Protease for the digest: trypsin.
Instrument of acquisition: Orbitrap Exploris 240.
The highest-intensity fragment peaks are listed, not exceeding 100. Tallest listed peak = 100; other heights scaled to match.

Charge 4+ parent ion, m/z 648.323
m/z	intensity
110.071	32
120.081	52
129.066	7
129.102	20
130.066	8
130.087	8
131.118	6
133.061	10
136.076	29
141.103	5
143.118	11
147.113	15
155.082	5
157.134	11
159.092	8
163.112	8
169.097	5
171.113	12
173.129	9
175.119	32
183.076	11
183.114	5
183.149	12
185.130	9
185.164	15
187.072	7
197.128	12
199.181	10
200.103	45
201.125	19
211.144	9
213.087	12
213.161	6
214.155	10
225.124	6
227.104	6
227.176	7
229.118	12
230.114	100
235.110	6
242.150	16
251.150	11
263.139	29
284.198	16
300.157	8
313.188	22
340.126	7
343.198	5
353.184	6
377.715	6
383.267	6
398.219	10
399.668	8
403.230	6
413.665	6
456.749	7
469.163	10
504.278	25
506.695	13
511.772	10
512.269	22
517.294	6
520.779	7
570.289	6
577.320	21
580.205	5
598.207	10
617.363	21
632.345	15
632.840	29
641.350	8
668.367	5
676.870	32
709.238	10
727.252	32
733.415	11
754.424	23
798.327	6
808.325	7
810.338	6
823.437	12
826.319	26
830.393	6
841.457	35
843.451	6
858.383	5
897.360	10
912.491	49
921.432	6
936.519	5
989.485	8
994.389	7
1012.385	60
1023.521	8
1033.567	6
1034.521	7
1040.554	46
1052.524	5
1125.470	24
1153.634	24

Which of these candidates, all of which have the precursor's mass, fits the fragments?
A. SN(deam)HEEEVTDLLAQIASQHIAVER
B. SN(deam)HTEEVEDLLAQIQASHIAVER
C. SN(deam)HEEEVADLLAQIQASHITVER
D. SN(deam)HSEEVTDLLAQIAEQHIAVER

Answer: C, SN(deam)HEEEVADLLAQIQASHITVER. Matched ions (b and y): 8 for A, 5 for B, 26 for C and 3 for D.

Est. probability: 95%
Annotation: y1 (175.119); y3 (403.230); y4 (504.278); y5 (617.363); y6 (754.424); y6++ (377.715); y7 (841.457); y8 (912.491); y8++ (456.749); y9 (1040.554); y9++ (520.779); y10 (1153.634); y10++ (577.320); y11++ (641.350); y12++ (676.870); y13++ (733.415); b3 (340.126); b4 (469.163); b5 (598.207); b6 (727.252); b7 (826.319); b7++ (413.665); b8 (897.360); b9 (1012.385); b9++ (506.695); b10 (1125.470); y7-H2O (823.437); y9-NH3 (1023.521); y9-H2O++ (511.772); y9-NH3++ (512.269); y11-H2O++ (632.345); y11-NH3++ (632.840); b5-H2O (580.205); b6-H2O (709.238); a7 (798.327); int. VA-CO (143.118); int. LA-CO (157.134); int. VA (171.113); int. TV-CO (173.129); int. TV-H2O (183.114); int. LA (185.130); int. AD (187.072); int. LL-CO (199.181); int. AQ (200.103); int. TV (201.125); int. QI-CO (214.155); int. LL (227.176); int. EV (229.118); int. QI (242.150); int. HI (251.150); int. EVA (300.157); int. LAQ (313.188); imm H (110.071)